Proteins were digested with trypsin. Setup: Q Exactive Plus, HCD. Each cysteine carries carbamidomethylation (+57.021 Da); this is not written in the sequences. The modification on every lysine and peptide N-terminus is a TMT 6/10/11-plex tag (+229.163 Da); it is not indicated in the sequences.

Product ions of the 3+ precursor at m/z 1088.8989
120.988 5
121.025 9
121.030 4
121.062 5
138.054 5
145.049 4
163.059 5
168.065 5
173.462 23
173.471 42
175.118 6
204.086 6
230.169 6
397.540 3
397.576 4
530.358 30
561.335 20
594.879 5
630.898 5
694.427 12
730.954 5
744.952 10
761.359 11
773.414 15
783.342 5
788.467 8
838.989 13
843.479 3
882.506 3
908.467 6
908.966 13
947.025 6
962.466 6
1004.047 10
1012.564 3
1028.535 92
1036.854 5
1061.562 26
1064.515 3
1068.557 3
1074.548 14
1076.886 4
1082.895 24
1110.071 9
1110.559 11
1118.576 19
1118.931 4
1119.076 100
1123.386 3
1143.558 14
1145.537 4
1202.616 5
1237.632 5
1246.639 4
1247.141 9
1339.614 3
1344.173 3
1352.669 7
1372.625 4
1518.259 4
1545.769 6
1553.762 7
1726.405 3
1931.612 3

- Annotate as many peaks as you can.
  175.12  y1 +R
561.34  y5
773.41  y7 +PD
1028.54  y10 +PSA
1143.56  y11 +D
1372.63  y13 +ND
1339.61  y23++
530.36  b3++ +KKD
594.88  b4++ +E
694.43  b6++ +AQ
744.95  b7++ +T
788.47  b8++ +S
838.99  b9++ +T
882.51  b10++ +S
947.03  b11++ +E
1004.05  b12++ +N
1061.56  b13++ +D
1119.08  b14++ +D
1246.64  b17++ +PSA
1352.67  b19++ +PD
1545.77  b23++
1110.07  b14-H2O++
1110.56  b14-NH3++
1202.62  b16-NH3++
1237.63  b17-H2O++
1344.17  b19-NH3++
1082.90  p-H2O+++
230.17  tag ion
1247.14  b17++ isotope

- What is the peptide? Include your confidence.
  1. KKDEAQTSTSENDDPSAPDTITAR (99%)

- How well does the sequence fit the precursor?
  By calculation the m/z is 1088.8981, which means an error of +0.7 ppm.

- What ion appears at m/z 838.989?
  The m/z 838.989 peak is b9++, meaning the first 9 residues (KKDEAQTST), charge 2+.